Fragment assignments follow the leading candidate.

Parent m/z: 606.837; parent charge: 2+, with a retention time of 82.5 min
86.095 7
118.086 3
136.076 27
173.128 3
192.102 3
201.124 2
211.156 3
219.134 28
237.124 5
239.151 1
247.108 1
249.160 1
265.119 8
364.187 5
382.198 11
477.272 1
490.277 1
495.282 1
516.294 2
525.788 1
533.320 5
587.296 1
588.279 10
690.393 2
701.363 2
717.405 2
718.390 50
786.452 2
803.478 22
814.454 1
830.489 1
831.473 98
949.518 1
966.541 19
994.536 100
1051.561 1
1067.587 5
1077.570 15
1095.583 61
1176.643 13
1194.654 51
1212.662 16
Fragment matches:
b8: 994.536
b7: 831.473
b9: 1095.583
b6: 718.390
y2: 219.134
immonium Y: 136.076
a7: 803.478
a8: 966.541
parent: 1212.662
b9-H2O: 1077.570
y3: 382.198
b5-NH3: 588.279
internal YT: 265.119
immonium L/I: 86.095
internal YT-CO: 237.124
a9: 1067.587
y3-H2O: 364.187
y1: 118.086
y2-H2O: 201.124
a6: 690.393
b6-NH3: 701.363
b5-H2O: 587.296
y4: 495.282
b4: 490.277
b2-NH3: 239.151
y4-H2O: 477.272
internal YT-H2O: 247.108
b7-NH3: 814.454
Suggested sequence: RVFSDIIYTV [confident]
Elemental formula: C57H89N13O16; Calculated mass: 1211.6550 Da; Explained intensity: 85%; Cleavages seen: 5 of 9; Source protein: THO complex subunit 2 (THOC2, Q8NI27); Residues: 1019-1028; Organism: Homo sapiens; Stretches of unproven order: R1-S4, D5-I6

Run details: Species of origin: Homo sapiens. The sample: run type: fraction series; strain: SK-N-MC expressing HLA-A*02:01; material: cells; health: Ewing sarcoma; treatment: untreated; extract: HLA class I peptides (bb7.2 immunoprecipitation); fraction: 9. Proteolytic digestion was not part of the sample preparation. The experiment used Orbitrap Fusion as its mass spectrometer.